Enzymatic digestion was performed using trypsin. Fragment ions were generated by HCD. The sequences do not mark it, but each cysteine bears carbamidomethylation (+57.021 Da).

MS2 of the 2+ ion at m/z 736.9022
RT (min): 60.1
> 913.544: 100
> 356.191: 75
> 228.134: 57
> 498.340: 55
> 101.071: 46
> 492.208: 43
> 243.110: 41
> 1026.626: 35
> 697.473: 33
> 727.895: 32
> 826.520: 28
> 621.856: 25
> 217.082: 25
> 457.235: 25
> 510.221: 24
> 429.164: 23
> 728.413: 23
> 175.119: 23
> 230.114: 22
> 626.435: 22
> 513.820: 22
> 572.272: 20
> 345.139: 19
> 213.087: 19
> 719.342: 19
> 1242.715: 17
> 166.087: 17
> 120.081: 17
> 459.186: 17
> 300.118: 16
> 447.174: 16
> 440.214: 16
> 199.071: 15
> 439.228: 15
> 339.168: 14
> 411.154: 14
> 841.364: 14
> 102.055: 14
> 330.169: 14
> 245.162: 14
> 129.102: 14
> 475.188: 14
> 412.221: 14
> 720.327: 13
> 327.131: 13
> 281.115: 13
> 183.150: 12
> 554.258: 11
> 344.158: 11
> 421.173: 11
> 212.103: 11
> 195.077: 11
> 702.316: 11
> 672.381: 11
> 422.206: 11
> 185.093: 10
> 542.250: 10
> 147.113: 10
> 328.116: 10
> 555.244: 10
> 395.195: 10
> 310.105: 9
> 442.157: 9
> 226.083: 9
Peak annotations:
y1 +R	175.119
y4 +PLI	498.340
y5 +K	626.435
y6 +A	697.473
y7 +E	826.520
y8 +S	913.544
y9 +L	1026.626
y9++	513.820
y11 +SE	1242.715
y11++	621.856
y12++ +T	672.381
b4	447.174
b2-H2O	213.087
b3-H2O	300.118
b4-H2O	429.164
b5-H2O	542.250
a1	102.055
precursor-H2O++	727.895
int(SEL)	330.169
Suggested sequence: ETSELSEAKPLIR
Confidence: almost certain
Could also be: none
Calculated monoisotopic mass: 1471.7882 Da | Matched intensity: 38% | Precursor neutral mass: 1471.790 Da | Order not fixed by the main ion series: S3-E4, P10-I12